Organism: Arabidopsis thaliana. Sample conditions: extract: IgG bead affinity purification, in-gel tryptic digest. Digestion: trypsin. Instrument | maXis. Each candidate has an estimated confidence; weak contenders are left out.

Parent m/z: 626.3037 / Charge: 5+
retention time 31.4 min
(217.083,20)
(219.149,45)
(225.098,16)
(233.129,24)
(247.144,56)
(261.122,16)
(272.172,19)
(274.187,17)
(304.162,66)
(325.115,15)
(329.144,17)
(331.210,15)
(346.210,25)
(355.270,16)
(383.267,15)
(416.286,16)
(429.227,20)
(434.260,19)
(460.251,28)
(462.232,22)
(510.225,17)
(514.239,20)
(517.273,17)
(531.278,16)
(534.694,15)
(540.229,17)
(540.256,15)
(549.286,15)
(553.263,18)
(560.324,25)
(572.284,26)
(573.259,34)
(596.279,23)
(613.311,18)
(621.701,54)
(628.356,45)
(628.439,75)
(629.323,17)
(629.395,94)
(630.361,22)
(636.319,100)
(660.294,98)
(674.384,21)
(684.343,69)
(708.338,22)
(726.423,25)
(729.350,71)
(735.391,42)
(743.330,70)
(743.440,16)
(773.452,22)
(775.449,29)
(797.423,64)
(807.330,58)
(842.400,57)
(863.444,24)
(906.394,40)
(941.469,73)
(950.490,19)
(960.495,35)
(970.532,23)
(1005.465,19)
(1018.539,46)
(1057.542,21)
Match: TDGSTTPAYAHGQHHSIFSPATGAVSDSSLK (60%) / something else (40%)
Annotated peaks:
mz,ion
217.083,b2
434.260,y4
531.278,y5-H2O
549.286,y5
636.319,y6
660.294,b7
735.391,y7
863.444,y9